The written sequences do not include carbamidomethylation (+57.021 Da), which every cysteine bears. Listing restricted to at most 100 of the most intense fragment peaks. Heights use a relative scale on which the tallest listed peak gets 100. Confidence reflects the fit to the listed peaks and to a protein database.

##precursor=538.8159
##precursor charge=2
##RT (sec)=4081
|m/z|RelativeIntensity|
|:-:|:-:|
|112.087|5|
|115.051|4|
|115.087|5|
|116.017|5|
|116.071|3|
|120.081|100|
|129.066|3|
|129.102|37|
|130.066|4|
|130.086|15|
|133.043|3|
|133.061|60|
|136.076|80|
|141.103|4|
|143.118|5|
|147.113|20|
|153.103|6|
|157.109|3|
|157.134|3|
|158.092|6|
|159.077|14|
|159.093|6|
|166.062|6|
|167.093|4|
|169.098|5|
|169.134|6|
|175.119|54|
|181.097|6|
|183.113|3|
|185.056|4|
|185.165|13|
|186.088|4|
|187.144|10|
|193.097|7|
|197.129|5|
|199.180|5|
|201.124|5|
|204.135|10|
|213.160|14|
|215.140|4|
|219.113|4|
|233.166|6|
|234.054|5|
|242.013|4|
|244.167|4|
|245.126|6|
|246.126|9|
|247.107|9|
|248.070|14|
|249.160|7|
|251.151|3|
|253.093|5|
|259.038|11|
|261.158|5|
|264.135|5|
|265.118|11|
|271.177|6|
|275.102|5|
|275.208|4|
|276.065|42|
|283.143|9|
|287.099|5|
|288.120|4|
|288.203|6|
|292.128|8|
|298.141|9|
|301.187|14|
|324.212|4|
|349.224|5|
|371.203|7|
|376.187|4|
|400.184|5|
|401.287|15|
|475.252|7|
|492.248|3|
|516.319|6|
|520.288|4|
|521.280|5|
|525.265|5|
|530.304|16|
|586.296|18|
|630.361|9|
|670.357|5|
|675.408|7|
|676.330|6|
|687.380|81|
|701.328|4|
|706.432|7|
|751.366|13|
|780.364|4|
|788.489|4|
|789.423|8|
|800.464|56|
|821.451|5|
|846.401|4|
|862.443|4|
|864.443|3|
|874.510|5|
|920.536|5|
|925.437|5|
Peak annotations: 112.09 [imm. R-NH3], 120.08 [imm. F], 157.11 [y1-H2O], 158.09 [y1-NH3], 175.12 [y1], 271.18 [y2-NH3], 288.20 [y2], 371.20 [b3], 401.29 [y3], 530.30 [parent-NH3²⁺], 706.43 [y6], 789.42 [b7], 821.45 [y7]
Candidates, best first:
1. RVDGTFLLR (firm, 99%)
PTMs: none
Chemical formula: C48H81N15O13
Intensity explained: 21%
Bonds covered: 5 of 8
Neutral mass: 1075.617 Da
Order not shown by the fragments: R1-V2, G4-F6

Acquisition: The sample derives from Bombyx mori. Sample conditions: material: whole animal; time: egg, freshly laid (white); stage: egg. Protease: trypsin. Spectra were recorded on Orbitrap Exploris 480 using HCD fragmentation.